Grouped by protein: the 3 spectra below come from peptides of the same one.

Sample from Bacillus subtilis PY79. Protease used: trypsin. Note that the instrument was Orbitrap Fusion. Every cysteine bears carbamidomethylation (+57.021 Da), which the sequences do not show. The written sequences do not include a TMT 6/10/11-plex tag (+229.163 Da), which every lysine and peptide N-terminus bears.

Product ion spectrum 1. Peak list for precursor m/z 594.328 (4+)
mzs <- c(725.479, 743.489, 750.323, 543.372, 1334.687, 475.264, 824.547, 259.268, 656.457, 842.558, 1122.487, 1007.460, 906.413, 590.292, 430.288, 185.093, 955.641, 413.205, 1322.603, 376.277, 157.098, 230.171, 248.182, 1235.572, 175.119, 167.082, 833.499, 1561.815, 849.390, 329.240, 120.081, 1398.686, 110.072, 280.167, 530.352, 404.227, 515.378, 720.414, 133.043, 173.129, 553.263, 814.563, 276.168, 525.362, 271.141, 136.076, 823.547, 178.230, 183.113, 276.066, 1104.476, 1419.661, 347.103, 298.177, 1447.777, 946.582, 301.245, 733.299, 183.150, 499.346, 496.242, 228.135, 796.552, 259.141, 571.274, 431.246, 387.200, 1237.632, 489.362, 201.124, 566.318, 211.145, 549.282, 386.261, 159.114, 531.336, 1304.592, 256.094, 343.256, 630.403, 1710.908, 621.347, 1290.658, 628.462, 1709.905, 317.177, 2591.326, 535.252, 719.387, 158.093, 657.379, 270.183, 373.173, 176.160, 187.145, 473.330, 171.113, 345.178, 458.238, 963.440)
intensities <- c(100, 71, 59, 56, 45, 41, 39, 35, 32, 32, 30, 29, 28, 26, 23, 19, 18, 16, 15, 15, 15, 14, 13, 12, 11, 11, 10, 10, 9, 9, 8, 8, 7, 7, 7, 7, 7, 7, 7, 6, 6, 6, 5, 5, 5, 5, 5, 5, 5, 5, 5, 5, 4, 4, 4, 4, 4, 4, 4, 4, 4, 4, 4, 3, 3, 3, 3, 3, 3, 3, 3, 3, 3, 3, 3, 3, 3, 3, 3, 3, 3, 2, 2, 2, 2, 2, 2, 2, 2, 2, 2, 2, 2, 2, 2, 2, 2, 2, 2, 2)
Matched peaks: {"175.119": "y1+", "276.168": "y2+", "404.227": "y3+", "475.264": "y4+", "590.292": "y5+", "750.323": "y6+", "849.390": "y7+", "906.413": "y8+", "1007.460": "y9+", "1122.487": "y10+", "1235.572": "y11+", "1322.603": "y12+", "1419.661": "y13+", "329.240": "b1+", "430.288": "b2+", "543.372": "b3+", "656.457": "b4+", "743.489": "b5+", "842.558": "b6+", "955.641": "b7+", "158.093": "y1-NH3+", "259.141": "y2-NH3+", "387.200": "y3-NH3+", "458.238": "y4-NH3+", "733.299": "y6-NH3+", "1104.476": "y10-H2O+", "1304.592": "y12-H2O+", "525.362": "b3-H2O+", "725.479": "b5-H2O+", "824.547": "b6-H2O+", "301.245": "a1+", "515.378": "a3+", "628.462": "a4+", "814.563": "a6+", "157.098": "internal-GV", "167.082": "internal-PS-H2O", "173.129": "internal-IS-CO", "183.113": "internal-IS-H2O", "183.150": "internal-IP-CO", "185.093": "internal-PS", "201.124": "internal-IS", "211.145": "internal-IP", "276.066": "internal-CD", "280.167": "internal-IPS-H2O", "298.177": "internal-IPS", "347.103": "internal-CDA", "373.173": "internal-DTGV", "413.205": "internal-PSID", "571.274": "internal-PSIDTG", "133.043": "imm C(cam)", "230.171": "intact tag"}
Interpretation: VTIISVIPSIDTGVCDAQTR (0.99)

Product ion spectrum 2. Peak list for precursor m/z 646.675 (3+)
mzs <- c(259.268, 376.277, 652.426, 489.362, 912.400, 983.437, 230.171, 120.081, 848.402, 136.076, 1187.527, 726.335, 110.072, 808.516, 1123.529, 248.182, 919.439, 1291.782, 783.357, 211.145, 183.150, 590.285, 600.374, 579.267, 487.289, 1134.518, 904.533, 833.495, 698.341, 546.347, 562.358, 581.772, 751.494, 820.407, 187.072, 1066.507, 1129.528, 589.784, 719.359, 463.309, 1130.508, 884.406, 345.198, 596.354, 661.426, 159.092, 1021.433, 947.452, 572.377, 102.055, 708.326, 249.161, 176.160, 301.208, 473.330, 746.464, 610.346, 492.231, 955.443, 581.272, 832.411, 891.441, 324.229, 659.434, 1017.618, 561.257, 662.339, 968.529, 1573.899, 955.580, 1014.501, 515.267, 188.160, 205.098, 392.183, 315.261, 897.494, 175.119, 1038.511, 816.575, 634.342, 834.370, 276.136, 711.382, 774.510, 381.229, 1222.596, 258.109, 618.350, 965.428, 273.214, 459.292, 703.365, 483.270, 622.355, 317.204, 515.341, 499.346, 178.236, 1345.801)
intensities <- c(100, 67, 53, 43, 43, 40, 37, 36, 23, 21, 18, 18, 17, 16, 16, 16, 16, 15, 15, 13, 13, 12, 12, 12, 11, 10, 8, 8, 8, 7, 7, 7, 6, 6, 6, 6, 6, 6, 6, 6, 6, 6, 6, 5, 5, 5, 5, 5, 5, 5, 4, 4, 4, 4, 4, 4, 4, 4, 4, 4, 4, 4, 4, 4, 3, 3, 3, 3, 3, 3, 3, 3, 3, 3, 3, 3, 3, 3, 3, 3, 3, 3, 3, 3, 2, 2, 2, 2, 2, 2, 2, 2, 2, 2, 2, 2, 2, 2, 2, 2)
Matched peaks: {"376.277": "y1+", "489.362": "y2+", "652.426": "y3+", "751.494": "y4+", "808.516": "y5+", "955.580": "y6+", "345.198": "b1+", "492.231": "b2+", "579.267": "b3+", "726.335": "b4+", "783.357": "b5+", "912.400": "b6+", "983.437": "b7+", "1130.508": "b8+", "1187.527": "b9+", "515.267": "b3-CH4SO+", "561.257": "b3-H2O+", "662.339": "b4-CH4SO+", "708.326": "b4-H2O+", "719.359": "b5-CH4SO+", "848.402": "b6-CH4SO+", "919.439": "b7-CH4SO+", "965.428": "b7-H2O+", "1066.507": "b8-CH4SO+", "1123.529": "b9-CH4SO+", "1222.596": "b10-CH4SO+", "317.204": "a1+", "698.341": "a4+", "884.406": "a6+", "955.443": "a7+", "187.072": "internal-GE", "205.098": "internal-FG", "258.109": "internal-GEA", "276.136": "internal-AFG", "102.055": "imm E", "120.081": "imm F", "136.076": "imm Y", "230.171": "intact tag"}
Interpretation: DM[+15.9949]SFGEAFGVYIK (0.99)

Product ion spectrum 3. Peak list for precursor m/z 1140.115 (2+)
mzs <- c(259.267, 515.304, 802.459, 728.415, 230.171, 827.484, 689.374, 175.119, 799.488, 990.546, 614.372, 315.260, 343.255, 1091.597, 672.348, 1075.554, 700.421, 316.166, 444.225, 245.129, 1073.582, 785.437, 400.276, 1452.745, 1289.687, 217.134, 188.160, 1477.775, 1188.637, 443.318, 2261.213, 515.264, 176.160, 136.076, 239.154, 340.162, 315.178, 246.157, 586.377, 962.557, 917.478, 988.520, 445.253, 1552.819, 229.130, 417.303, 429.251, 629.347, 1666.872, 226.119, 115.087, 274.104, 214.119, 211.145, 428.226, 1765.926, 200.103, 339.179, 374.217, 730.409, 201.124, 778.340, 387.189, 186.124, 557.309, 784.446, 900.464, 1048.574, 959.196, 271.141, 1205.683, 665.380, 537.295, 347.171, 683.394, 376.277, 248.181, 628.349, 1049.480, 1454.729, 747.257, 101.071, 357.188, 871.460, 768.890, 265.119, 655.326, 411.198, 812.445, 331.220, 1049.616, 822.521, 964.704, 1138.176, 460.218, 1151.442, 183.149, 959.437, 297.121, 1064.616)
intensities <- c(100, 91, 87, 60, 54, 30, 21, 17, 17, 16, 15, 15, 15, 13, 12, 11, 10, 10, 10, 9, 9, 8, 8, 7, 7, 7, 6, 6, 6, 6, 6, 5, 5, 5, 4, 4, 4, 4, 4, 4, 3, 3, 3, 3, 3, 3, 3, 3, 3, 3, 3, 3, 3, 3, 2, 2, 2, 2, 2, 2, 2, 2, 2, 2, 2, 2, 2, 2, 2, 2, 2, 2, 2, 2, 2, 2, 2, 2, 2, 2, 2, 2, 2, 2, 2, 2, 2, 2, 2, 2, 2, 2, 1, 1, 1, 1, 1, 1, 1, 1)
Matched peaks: {"175.119": "y1+", "246.157": "y2+", "374.217": "y3+", "445.253": "y4+", "689.374": "y6+", "802.459": "y7+", "917.478": "y8+", "988.520": "y9+", "1075.554": "y10+", "1188.637": "y11+", "1289.687": "y12+", "1452.745": "y13+", "343.255": "b1+", "400.276": "b2+", "515.304": "b3+", "614.372": "b4+", "728.415": "b5+", "827.484": "b6+", "990.546": "b7+", "1091.597": "b8+", "1477.775": "b12+", "229.130": "y2-NH3+", "357.188": "y3-NH3+", "428.226": "y4-NH3+", "672.348": "y6-NH3+", "785.437": "y7-NH3+", "900.464": "y8-NH3+", "1073.582": "b8-H2O+", "315.260": "a1+", "586.377": "a4+", "700.421": "a5+", "799.488": "a6+", "962.557": "a7+", "183.149": "internal-LP-CO", "186.124": "internal-VN-CO", "200.103": "internal-AQ", "201.124": "internal-IS", "211.145": "internal-LP", "214.119": "internal-VN", "217.134": "internal-PF-CO", "245.129": "internal-PF", "265.119": "internal-YT", "271.141": "internal-AQA", "274.104": "internal-SAD", "316.166": "internal-PFA", "347.171": "internal-FAQ", "387.189": "internal-ISAD", "429.251": "internal-LPFA", "444.225": "internal-PFAQ", "515.264": "internal-PFAQA", "101.071": "imm Q", "136.076": "imm Y", "230.171": "intact tag"}
Interpretation: LGDVNVYTISADLPFAQAR (0.99)

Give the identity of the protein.
Thiol peroxidase (tpx, P80864).

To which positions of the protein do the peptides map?
VTIISVIPSIDTGVCDAQTR (46-65), LGDVNVYTISADLPFAQAR (74-92), DMSFGEAFGVYIK (110-122).

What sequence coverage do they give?
Covered residues: 52/167 (31%).